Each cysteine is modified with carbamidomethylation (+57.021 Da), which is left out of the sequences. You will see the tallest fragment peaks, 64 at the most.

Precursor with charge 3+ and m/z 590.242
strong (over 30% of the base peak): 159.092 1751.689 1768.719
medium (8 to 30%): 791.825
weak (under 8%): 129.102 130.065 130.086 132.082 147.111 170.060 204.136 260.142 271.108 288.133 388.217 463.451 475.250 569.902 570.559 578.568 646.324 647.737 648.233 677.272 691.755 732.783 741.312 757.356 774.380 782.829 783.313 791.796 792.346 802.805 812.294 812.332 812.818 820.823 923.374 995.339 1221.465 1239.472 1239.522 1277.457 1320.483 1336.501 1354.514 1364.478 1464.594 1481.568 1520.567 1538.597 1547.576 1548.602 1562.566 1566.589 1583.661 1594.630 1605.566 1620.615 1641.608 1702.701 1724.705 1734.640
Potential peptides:
* WTQNPSQDQGNSPSGK with a calcium ion in place of two protons (+37.947 Da); the site is not settled: 0.90
Precursor neutral mass: 1767.704 Da
Peak identities:
147.111  y1
204.136  y2
388.217  y4
475.250  y5
646.324  y7
774.380  y8
1239.472  y12
677.272  y13++
1481.568  y14
741.312  y14++
791.825  y15++
288.133  b2
995.339  b8
129.102  y1-H2O
130.086  y1-NH3
757.356  y8-NH3
1221.465  y12-H2O
1336.501  y13-NH3
1464.594  y14-NH3
732.783  y14-NH3++
782.829  y15-H2O++
783.313  y15-NH3++
1277.457  b11-NH3
1364.478  b12-NH3
1547.576  b14-H2O
1605.566  b15-NH3
260.142  a2
1768.719  precursor
159.092  imm W

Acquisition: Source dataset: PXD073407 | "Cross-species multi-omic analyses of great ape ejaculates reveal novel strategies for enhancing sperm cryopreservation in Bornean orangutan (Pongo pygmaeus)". Species in the dataset: Pan troglodytes and Pongo pygmaeus. Experimental condition: material: seminal plasma. Digested with trypsin. Instrument | Orbitrap Fusion.